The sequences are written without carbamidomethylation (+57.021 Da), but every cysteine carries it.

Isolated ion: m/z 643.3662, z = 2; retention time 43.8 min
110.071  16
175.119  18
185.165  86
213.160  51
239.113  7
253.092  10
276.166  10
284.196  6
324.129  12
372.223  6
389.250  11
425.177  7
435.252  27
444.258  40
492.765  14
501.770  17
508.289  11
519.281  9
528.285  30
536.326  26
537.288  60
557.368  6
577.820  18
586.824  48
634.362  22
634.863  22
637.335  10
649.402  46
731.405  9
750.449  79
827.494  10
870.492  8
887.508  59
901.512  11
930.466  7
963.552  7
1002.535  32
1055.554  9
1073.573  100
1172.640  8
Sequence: IVADHTLFLTR
Match probability: 0.99
Alternative assignments: none close
Modified residues: none
Elemental formula: C59H96N16O16
Monoisotopic mass: 1284.7190 Da
Mass error: -0.9 ppm
Share of listed intensity explained: 89%
Bonds covered: 9 of 10
Protein: Disintegrin and metalloproteinase domain-containing protein 33 (ADAM33, Q9BZ11)
Residues: 216-226
Observed mass: 1284.718 Da
Order not shown by the fragments: L7-F8
Fragment assignments:
110.071  16 imm(H)
175.119  18 y1
185.165  86 a2
213.160  51 b2
239.113  7 HT internal
253.092  10 DH internal
276.166  10 y2
284.196  6 b3
324.129  12 ADH internal
372.223  6 y3-NH3
389.250  11 y3
425.177  7 ADHT internal
435.252  27 y7-H2O²⁺
444.258  40 y7²⁺
492.765  14 y8-H2O²⁺
501.770  17 y8²⁺
508.289  11 n/a
519.281  9 n/a
528.285  30 y9-H2O²⁺
536.326  26 n/a
537.288  60 y9²⁺
557.368  6 n/a
577.820  18 y10-H2O²⁺
586.824  48 y10²⁺
634.362  22 p-H2O²⁺
634.863  22 p-H2O²⁺+i
637.335  10 b6
649.402  46 y5
731.405  9 n/a
750.449  79 y6
827.494  10 n/a
870.492  8 n/a
887.508  59 y7
901.512  11 n/a
930.466  7 n/a
963.552  7 n/a
1002.535  32 y8
1055.554  9 y9-H2O
1073.573  100 y9
1172.640  8 y10

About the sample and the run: Organism(s): Homo sapiens. For these spectra the fragmentation method was HCD.